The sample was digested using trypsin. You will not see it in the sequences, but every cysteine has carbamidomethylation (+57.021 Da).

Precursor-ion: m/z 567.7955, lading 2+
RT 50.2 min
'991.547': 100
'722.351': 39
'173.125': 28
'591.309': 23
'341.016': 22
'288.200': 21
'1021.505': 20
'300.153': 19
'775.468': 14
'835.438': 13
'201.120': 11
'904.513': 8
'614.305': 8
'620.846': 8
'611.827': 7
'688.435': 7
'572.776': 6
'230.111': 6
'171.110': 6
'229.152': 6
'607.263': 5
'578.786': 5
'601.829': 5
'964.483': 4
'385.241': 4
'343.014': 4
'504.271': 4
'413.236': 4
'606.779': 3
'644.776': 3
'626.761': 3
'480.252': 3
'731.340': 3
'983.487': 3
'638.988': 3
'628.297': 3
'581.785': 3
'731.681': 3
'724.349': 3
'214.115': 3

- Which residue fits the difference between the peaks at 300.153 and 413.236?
  The residue matching the gap of 113.083 is leucine or isoleucine (L/I), residue mass 113.084.

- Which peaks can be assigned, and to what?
  288.200 [y2+], 504.271 [y4+], 591.309 [y5+], 722.351 [y6+], 835.438 [y7+], 964.483 [y8+], 1021.505 [y9+], 171.110 [b2+], 300.153 [b3+], 413.236 [b4+], 385.241 [a4+]

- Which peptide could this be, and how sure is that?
  LGEIMSTDIR
How sure: 99%

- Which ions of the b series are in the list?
  b2, b3 and b4.

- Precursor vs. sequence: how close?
  Calculated m/z: 567.7948; error: +1.2 ppm.

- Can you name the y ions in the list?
  y2, y4, y5, y6, y7, y8 and y9.